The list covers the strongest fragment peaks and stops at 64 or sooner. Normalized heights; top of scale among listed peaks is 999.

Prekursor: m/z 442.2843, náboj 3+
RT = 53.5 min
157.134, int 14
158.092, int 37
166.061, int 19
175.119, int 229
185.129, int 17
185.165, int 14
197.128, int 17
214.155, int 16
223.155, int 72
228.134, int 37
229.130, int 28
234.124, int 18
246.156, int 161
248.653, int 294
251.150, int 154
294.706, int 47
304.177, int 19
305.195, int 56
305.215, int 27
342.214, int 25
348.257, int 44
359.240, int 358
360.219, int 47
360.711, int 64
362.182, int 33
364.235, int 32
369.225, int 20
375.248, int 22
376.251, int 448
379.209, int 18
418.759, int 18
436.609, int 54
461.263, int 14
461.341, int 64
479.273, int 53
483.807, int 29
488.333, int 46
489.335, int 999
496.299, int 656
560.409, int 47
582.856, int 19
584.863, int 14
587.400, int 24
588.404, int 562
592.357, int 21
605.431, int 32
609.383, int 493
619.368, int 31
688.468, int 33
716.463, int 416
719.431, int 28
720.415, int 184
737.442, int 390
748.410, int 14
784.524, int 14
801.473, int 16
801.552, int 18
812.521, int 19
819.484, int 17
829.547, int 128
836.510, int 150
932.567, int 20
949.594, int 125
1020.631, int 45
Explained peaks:
175.12,y1 +R
246.16,y2 +A
359.24,y3 +L
496.30,y4 +H
248.65,y4++
609.38,y5 +L
305.20,y5++
737.44,y6 +Q
369.23,y6++
836.51,y7 +V
418.76,y7++
949.59,y8 +L
376.25,b1 +[TMTpro]-A
489.34,b2 +L
588.40,b3 +V
716.46,b4 +Q
829.55,b5 +L
483.81,b6++ +H
158.09,y1-NH3
229.13,y2-NH3
342.21,y3-NH3
479.27,y4-NH3
592.36,y5-NH3
720.42,y6-NH3
360.71,y6-NH3++
819.48,y7-NH3
932.57,y8-NH3
812.52,b5-NH3
348.26,a1
461.34,a2
560.41,a3
688.47,a4
801.55,a5
436.61,precursor-NH3+++
157.13,int(LA-CO)
185.13,int(LA)
223.16,int(LH-CO)
228.13,int(VQ)
251.15,int(LH)
364.24,int(LHL)
379.21,int(QLH)
305.22,cleaved tag
Hits:
1. [TMTpro]-ALVQLHLAR (prob. 0.99)
Precursor error: -0.1 ppm | Backbone bonds with an ion: 8 of 8 | Observed mass: 1323.831 Da | Stretches of unproven order: none

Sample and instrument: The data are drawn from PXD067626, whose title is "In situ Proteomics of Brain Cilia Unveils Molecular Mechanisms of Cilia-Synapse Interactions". Sample species: Mus musculus. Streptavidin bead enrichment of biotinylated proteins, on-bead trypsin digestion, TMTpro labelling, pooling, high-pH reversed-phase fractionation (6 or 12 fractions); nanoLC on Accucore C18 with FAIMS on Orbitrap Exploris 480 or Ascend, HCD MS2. Experimental condition: extract: streptavidin-enriched biotinylated proteins; fraction: fraction 11. Proteolysis was carried out with trypsin. Fragmentation type: HCD.